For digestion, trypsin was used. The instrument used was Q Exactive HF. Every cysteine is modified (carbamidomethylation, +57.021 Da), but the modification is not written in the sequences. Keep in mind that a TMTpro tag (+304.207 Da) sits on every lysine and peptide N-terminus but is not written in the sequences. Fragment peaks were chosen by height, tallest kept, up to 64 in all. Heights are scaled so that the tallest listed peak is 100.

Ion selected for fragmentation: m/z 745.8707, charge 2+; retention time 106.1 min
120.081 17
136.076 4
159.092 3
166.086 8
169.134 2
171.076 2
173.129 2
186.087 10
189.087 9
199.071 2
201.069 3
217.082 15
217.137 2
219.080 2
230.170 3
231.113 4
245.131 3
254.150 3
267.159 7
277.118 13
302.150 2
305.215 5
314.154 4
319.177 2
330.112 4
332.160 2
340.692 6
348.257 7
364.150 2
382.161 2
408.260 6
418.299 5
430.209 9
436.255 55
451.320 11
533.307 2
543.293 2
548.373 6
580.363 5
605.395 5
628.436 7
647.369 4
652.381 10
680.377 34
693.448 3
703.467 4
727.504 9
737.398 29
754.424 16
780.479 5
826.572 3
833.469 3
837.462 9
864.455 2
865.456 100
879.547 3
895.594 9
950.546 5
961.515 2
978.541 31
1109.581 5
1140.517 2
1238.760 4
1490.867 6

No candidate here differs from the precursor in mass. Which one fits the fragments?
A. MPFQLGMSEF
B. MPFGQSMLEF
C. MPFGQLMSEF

Option C, MPFGQLMSEF.

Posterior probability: 99%
Identified fragments:
b5	865.46
b1	436.26
b3	680.38
b6	978.54
b4	737.40
imm F	120.08
SE internal	217.08
y2-H2O	277.12
a3	652.38
GQ internal	186.09
a5	837.46
SE-CO internal	189.09
PFGQ internal	430.21
y1	166.09
a1	408.26
tag ion	305.22
b7	1109.58
a6	950.55
MS-H2O internal	201.07
PF internal	245.13
PFGQL internal	543.29
SE-H2O internal	199.07
MS internal	219.08
y3	382.16
b6-NH3	961.52
PFG internal	302.15
b2	533.31
y3-H2O	364.15